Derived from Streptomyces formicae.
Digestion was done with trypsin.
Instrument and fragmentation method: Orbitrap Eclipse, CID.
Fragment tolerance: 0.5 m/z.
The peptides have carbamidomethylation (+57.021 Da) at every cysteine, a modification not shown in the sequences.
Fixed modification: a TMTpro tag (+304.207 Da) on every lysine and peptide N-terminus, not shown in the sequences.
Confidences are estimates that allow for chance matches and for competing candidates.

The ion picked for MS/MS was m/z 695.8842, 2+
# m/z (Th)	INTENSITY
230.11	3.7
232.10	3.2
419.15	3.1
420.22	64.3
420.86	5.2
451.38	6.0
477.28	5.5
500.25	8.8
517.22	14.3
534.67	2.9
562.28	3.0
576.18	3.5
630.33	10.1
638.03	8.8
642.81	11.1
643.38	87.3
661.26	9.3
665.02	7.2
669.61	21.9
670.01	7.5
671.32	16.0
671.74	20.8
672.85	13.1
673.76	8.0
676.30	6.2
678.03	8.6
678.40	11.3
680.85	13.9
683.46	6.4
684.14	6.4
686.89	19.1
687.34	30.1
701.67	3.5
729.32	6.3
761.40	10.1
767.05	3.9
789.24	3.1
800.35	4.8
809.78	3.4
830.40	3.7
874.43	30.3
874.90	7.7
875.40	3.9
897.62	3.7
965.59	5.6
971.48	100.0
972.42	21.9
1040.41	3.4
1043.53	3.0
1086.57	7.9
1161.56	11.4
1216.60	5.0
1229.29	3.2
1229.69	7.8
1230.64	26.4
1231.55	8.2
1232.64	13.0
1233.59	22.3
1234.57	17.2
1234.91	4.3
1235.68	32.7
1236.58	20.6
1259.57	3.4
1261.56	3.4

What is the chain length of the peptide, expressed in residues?
11 amino acid residues.

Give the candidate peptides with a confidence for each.
DGNAVLPSSAR
Conf.: high
Other contenders: -

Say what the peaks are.
  517.22 y5
  630.33 y6
  729.32 y7
  800.35 y8
  971.48 y10
  477.28 b2
  761.40 b5
  874.43 b6
  1216.60 b10
  500.25 y5-NH3
  420.22 y4 or b1
  687.34 p-H2O++
  972.42 y10 isotope

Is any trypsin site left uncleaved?
Zero.

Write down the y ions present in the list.
y5, y6, y7, y8 and y10.